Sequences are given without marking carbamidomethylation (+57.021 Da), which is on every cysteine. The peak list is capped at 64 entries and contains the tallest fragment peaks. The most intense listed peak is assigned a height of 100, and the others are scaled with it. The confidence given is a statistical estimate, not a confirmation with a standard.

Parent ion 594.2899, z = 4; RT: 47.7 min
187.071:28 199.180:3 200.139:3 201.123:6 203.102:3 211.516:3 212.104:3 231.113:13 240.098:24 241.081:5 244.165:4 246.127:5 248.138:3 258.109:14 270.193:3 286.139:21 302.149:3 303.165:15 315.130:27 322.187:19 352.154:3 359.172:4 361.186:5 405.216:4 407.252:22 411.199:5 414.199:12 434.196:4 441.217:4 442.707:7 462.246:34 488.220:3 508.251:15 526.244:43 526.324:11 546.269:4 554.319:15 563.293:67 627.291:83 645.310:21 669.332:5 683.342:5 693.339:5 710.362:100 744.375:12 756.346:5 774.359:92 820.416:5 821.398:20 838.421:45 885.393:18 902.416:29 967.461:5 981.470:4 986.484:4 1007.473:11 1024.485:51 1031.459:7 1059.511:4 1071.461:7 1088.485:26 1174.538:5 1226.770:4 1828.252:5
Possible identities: {"RLHFLSSTEEDSEVVHFADR": "strong"}
Mods: none; Formula: C103H156N30O35; Theoretical neutral mass: 2373.1349 Da; Explained intensity: 23%; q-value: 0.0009; Source protein: Paraflagellar rod component (LMXM_09_1320, E9AMY4); Residues: 227-246; Organism: Leishmania mexicana; Neutral mass: 2373.130 Da; Stretches of unproven order: R1-L2, L5-E10, S12-V14, A18-R20
Annotated peaks:
187.071 28 ?
199.180 3 ?
200.139 3 ?
201.123 6 ?
203.102 3 ?
211.516 3 ?
212.104 3 ?
231.113 13 ?
240.098 24 ?
241.081 5 ?
244.165 4 ?
246.127 5 ?
248.138 3 ?
258.109 14 ?
270.193 3 b2
286.139 21 ?
302.149 3 ?
303.165 15 ?
315.130 27 ?
322.187 19 ?
352.154 3 ?
359.172 4 ?
361.186 5 y3
405.216 4 ?
407.252 22 b3
411.199 5 ?
414.199 12 ?
434.196 4 ?
441.217 4 ?
442.707 7 ?
462.246 34 ?
488.220 3 ?
508.251 15 y4
526.244 43 ?
526.324 11 a4
546.269 4 ?
554.319 15 b4
563.293 67 ?
627.291 83 y5-H2O
645.310 21 y5
669.332 5 ?
683.342 5 ?
693.339 5 ?
710.362 100 ?
744.375 12 y6
756.346 5 ?
774.359 92 ?
820.416 5 ?
821.398 20 ?
838.421 45 ?
885.393 18 ?
902.416 29 y16-NH3^2
967.461 5 ?
981.470 4 ?
986.484 4 ?
1007.473 11 b17^2
1024.485 51 ?
1031.459 7 ?
1059.511 4 y9
1071.461 7 ?
1088.485 26 ?
1174.538 5 y10
1226.770 4 ?
1828.252 5 ?
Probable co-eluting peptide: VGEQFTGM(ox)FR/2 at m/z 594.28, with b3 286.139, y2 322.187, b4 414.199, y4 526.244, y6 774.359, y8 1031.459, y9 1088.485

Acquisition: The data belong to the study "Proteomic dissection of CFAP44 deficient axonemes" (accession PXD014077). The sample was obtained from Leishmania mexicana MHOM/GT/2001/U1103. Sample conditions: strain: MHOM/GT/2001/U1103 Cas9 T7; material: flagellar skeletons (axonemes) of promastigotes; genotype: parental (Cas9 T7); extract: detergent- and salt-insoluble flagellar skeleton fraction. Enzymatic digestion was performed using trypsin. The spectra come from Q Exactive, and fragmentation was by HCD.